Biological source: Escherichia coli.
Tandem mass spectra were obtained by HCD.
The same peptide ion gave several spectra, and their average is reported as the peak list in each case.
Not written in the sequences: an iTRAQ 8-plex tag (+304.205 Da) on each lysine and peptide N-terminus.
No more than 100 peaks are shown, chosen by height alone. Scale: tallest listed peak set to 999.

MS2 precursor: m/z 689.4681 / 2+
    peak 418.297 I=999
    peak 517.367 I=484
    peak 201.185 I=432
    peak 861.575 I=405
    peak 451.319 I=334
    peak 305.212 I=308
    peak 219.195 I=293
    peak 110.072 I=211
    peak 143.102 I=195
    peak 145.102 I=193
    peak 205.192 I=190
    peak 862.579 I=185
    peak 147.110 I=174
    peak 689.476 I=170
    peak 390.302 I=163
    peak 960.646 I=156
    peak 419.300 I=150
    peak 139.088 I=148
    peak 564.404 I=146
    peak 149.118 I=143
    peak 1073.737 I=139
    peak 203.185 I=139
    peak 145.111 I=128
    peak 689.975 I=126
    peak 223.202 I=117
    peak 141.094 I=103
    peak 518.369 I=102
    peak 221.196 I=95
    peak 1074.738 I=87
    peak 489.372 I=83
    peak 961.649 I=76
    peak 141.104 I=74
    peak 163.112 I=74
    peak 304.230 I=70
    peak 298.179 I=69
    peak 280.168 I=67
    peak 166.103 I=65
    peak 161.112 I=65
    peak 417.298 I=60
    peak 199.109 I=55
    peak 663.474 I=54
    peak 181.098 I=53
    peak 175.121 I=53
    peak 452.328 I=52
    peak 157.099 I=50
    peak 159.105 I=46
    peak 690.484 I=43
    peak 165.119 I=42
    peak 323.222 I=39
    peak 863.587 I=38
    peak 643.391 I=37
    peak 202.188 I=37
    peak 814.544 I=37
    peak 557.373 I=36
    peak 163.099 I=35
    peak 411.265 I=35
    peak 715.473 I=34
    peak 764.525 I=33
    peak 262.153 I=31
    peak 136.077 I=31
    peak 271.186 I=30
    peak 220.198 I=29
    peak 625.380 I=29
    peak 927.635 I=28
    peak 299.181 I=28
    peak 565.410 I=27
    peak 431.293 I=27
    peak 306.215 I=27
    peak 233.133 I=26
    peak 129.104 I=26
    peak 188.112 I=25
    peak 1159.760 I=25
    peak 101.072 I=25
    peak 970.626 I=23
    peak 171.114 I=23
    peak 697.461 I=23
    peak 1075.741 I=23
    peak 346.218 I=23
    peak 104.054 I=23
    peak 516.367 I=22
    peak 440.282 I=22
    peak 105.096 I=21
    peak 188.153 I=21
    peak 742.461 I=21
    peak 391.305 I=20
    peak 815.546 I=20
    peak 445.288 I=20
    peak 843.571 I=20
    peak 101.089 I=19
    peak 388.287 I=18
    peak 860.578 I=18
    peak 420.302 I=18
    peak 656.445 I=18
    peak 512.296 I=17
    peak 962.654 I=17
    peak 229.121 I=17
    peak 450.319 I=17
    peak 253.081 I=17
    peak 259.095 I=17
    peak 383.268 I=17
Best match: IVPTVLK [high, 99%]
Modifications: only the fixed ones
Monoisotopic mass: 1376.9216 Da
Protein match: Probable quinol monooxygenase YgiN (ygiN, P0ADU2)
Protein's organism: Escherichia coli
Fragment annotation: b(1) = 418.297; b(2) = 517.367; y(5) = 861.575; y(1) = 451.319; intact tag = 305.212; y(5) M+1 = 862.579; precursor++ = 689.476; a(1) = 390.302; y(6) = 960.646; b(1) M+1 = 419.300; y(2) = 564.404; precursor++ M+1 = 689.975; b(2) M+1 = 518.369; a(2) = 489.372; y(6) M+1 = 961.649; internal-VPT = 298.179; internal-VPT-H2O = 280.168; y(3) = 663.474; y(1) M+1 = 452.328; precursor++ M+2 = 690.484; y(5) M+2 = 863.587; b(5) = 814.544; internal-PTVL = 411.265; b(4) = 715.473; y(4) = 764.525; b(6) = 927.635; internal-VPT M+1 = 299.181; y(2) M+1 = 565.410; y(5)++ = 431.293; intact tag M+1 = 306.215; b(4)-H2O = 697.461; a(1) M+1 = 391.305; b(5) M+1 = 815.546; y(5)-H2O = 843.571; b(1) M+2 = 420.302; y(6) M+2 = 962.654